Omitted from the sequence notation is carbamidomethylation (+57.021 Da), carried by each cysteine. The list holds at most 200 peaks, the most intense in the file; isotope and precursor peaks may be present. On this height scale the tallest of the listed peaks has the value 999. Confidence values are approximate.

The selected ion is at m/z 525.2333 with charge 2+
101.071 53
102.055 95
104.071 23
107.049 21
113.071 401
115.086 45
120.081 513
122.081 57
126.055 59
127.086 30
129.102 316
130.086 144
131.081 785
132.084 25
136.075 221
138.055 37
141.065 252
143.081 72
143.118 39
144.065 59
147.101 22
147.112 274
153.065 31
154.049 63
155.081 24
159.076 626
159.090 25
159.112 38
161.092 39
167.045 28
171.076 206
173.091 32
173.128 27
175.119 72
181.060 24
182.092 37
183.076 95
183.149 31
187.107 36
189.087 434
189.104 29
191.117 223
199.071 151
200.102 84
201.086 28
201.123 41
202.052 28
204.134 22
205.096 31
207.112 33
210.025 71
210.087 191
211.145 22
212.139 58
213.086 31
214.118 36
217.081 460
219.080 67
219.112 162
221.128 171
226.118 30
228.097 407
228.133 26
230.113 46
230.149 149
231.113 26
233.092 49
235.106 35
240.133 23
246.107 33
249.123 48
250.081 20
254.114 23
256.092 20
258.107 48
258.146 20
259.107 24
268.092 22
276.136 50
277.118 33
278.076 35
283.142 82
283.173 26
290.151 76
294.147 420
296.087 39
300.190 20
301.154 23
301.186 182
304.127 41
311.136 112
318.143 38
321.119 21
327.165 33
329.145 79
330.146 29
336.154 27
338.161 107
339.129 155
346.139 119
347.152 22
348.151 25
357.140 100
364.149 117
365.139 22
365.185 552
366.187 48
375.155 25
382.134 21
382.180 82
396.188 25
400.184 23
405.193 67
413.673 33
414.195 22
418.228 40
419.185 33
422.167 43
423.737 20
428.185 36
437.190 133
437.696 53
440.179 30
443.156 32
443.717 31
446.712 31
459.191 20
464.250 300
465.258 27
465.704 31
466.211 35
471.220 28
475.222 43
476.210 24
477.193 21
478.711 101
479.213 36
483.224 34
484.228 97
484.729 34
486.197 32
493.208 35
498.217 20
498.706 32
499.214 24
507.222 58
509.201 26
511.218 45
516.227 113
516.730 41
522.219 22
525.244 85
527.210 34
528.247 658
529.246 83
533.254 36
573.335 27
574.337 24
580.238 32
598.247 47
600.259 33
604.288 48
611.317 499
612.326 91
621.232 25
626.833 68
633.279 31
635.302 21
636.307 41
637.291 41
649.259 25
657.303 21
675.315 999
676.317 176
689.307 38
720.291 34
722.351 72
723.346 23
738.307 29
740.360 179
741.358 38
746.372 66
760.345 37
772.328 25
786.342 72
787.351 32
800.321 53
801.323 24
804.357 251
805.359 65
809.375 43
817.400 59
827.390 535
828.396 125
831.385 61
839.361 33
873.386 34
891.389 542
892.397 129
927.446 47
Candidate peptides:
1. GTSEFYAM[Oxidation]K: firm
Modified residues: oxidation on M8; Chemical formula: C46H68N10O16S; Error: -1.4 ppm; Cleavages seen: 7 of 8; Protein match: non-specific serine/threonine protein kinase (AXG93_2587s1380, A0A176WSA1); Position in protein: 800-808; Protein's organism: Marchantia polymorpha; Precursor neutral mass: 1048.452 Da; Residues whose order the peaks leave open: G1-T2
Identified fragments:
- y1, 147.11
- y2, 294.15
- y3, 365.19
- y4, 528.25
- y5, 675.32
- y5²⁺, 338.16
- y6, 804.36
- y7, 891.39
- b2, 159.08
- b3, 246.11
- b5, 522.22
- y1-H2O, 129.10
- y1-NH3, 130.09
- y2-CH4SO, 230.15
- y2-H2O, 276.14
- y2-NH3, 277.12
- y3-CH4SO, 301.19
- y4-CH4SO, 464.25
- y4-NH3, 511.22
- y5-CH4SO, 611.32
- y6-CH4SO, 740.36
- y6-H2O, 786.34
- y7-CH4SO, 827.39
- y7-H2O, 873.39
- y7-H2O²⁺, 437.19
- b2-H2O, 141.07
- b3-H2O, 228.10
- b4-H2O, 357.14
- b7-H2O, 738.31
- b8-CH4SO, 839.36
- a2, 131.08
- precursor-H2O²⁺, 516.23
- TS-CO internal, 161.09
- TS-H2O internal, 171.08
- TS internal, 189.09
- SE-H2O internal, 199.07
- YA-CO internal, 207.11
- SE internal, 217.08
- AM[Oxidation] internal, 219.08
- YA internal, 235.11
- FY-CO internal, 283.14
- FY internal, 311.14
- SEF-H2O internal, 346.14
- SEF internal, 364.15
- EFY-H2O internal, 422.17
- EFY internal, 440.18
- SEFY internal, 527.21
- imm. E, 102.06
- imm. F, 120.08
- imm. Y, 136.08
- a2 13C, 132.08
- y3 13C, 366.19
- y7-H2O²⁺ 13C, 437.70
- y4-CH4SO 13C, 465.26
- precursor-H2O²⁺ 13C, 516.73
- y4 13C, 529.25
- y5-CH4SO 13C, 612.33
- y5 13C, 676.32
- y6-CH4SO 13C, 741.36
- y6-H2O 13C, 787.35
- y6 13C, 805.36
- y7-CH4SO 13C, 828.40
- y7 13C, 892.40

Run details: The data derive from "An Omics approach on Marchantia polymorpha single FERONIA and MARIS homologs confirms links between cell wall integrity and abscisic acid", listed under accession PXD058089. Sample: Marchantia polymorpha. Recorded for this sample: run type: fraction series; material: thallus with rhizoids; pooled conditions: Tak-1, Tak-2, Mpfer-1, Mpmri-1; extract: strong cation exchange fractionation; fraction: SCX fraction 5. Digestion: trypsin. Setup: Q Exactive Plus, HCD.